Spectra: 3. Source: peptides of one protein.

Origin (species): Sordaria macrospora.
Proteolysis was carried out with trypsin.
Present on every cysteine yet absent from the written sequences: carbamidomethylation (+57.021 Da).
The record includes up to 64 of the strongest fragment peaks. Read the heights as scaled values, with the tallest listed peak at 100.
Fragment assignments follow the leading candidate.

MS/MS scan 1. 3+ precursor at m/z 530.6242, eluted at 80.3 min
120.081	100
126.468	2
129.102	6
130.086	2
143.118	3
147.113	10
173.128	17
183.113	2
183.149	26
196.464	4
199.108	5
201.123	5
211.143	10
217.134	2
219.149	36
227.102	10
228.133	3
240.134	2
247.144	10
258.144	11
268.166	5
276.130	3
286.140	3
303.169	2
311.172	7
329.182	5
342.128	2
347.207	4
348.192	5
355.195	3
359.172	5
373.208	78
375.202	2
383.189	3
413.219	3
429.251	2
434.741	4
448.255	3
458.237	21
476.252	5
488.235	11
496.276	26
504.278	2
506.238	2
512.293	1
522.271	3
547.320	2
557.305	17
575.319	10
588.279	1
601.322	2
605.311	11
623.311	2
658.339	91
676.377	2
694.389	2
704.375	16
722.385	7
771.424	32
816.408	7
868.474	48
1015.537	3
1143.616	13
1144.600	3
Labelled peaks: [(147.113, "y1 +K"), (373.208, "y3 +PE"), (488.235, "y4 +D"), (601.322, "y5 +I"), (658.339, "y6 +G"), (771.424, "y7 +I"), (868.474, "y8 +P"), (434.741, "y8²⁺"), (1015.537, "y9 +F"), (1143.616, "y11 +GA"), (247.144, "b2 +FV"), (348.192, "b3 +T"), (504.278, "b5 +VG"), (575.319, "b6 +A"), (722.385, "b7 +F"), (129.102, "y1-H2O"), (130.086, "y1-NH3"), (258.144, "y2-H2O"), (355.195, "y3-H2O"), (429.251, "b4-H2O"), (557.305, "b6-H2O"), (704.375, "b7-H2O"), (219.149, "a2"), (547.320, "a6"), (694.389, "a7"), (173.128, "int. VT-CO"), (183.113, "int. VT-H2O"), (183.149, "int. PI-CO"), (199.108, "int. PE-CO"), (201.123, "int. VT"), (211.143, "int. PI"), (227.102, "int. PE"), (228.133, "int. VGA"), (268.166, "int. PIG"), (286.140, "int. GID"), (329.182, "int. TVGA"), (342.128, "int. DPE"), (375.202, "int. VGAF"), (383.189, "int. GIDP"), (496.276, "int. PIGID"), (120.081, "imm. F")]
Match: FVTVGAFPIGIDPEK 0.99

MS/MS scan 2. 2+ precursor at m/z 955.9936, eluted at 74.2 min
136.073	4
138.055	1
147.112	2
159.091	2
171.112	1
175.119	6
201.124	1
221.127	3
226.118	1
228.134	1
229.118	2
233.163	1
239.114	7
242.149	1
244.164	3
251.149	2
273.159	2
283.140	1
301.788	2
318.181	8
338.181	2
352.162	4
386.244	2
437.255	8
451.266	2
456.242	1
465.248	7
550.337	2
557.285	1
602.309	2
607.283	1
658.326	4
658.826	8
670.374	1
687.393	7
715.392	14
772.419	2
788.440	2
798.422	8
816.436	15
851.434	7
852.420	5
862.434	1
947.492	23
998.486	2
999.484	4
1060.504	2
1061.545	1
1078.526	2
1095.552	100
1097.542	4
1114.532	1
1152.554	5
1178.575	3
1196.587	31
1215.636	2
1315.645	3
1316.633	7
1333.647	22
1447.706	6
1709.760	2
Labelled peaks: [(175.119, "y1 +R"), (338.181, "y2 +Y"), (451.266, "y3 +I"), (851.434, "y7"), (998.486, "y8 +F"), (1095.552, "y9 +P"), (1196.587, "y10 +T"), (1333.647, "y11 +H"), (171.112, "b2 +IG"), (318.181, "b3 +F"), (465.248, "b4 +F"), (715.392, "b6 +LH"), (816.436, "b7 +T"), (1078.526, "y9-NH3"), (1178.575, "y10-H2O"), (1315.645, "y11-H2O"), (1316.633, "y11-NH3"), (658.326, "y11-H2O²⁺"), (658.826, "y11-NH3²⁺"), (862.434, "y14-NH3²⁺"), (798.422, "b7-H2O"), (437.255, "a4"), (687.393, "a6"), (788.440, "a7"), (947.492, "parent-NH3²⁺"), (239.114, "int. HT"), (251.149, "int. LH"), (352.162, "int. GFF"), (136.073, "imm. Y")]
Match: IGFFLHTPFPSSEIYR 0.99

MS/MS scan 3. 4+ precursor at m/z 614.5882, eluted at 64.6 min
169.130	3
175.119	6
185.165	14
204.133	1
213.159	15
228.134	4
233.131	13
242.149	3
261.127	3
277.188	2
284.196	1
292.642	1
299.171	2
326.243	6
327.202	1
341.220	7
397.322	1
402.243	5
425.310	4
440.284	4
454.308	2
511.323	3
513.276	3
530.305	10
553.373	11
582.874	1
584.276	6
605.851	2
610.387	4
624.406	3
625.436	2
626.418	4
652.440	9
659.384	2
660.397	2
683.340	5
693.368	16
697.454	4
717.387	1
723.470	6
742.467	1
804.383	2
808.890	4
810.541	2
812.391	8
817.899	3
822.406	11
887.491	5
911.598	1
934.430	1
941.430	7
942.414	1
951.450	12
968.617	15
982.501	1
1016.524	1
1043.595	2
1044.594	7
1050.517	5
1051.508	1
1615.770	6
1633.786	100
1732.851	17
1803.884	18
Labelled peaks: [(175.119, "y1 +R"), (402.243, "y3 +NL"), (530.305, "y4 +Q"), (693.368, "y5 +Y"), (822.406, "y6 +E"), (951.450, "y7 +E"), (1050.517, "y8 +V"), (1633.786, "y13"), (1732.851, "y14 +V"), (1803.884, "y15 +A"), (213.159, "b2 +IV"), (326.243, "b3 +L"), (425.310, "b4 +V"), (553.373, "b5 +Q"), (652.440, "b6 +V"), (723.470, "b7 +A"), (513.276, "y4-NH3"), (934.430, "y7-NH3"), (1615.770, "y13-H2O"), (808.890, "y13-NH3²⁺"), (185.165, "a2"), (228.134, "int. VQ"), (299.171, "int. QVA"), (327.202, "int. VQV"), (440.284, "int. VLVQ"), (584.276, "int. PSRQD"), (683.340, "int. PSRQDV")]
Match: IVLVQVAVPSRQDVEEYQNLR 0.99

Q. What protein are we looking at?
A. Trehalose-6-phosphate synthase (SMACR_06043, A0A8S8ZHB7).

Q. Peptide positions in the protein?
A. IGFFLHTPFPSSEIYR (175-190), FVTVGAFPIGIDPEK (242-256), IVLVQVAVPSRQDVEEYQNLR (316-336).

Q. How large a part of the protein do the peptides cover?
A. Coverage: 52 of 525 residues, 10%.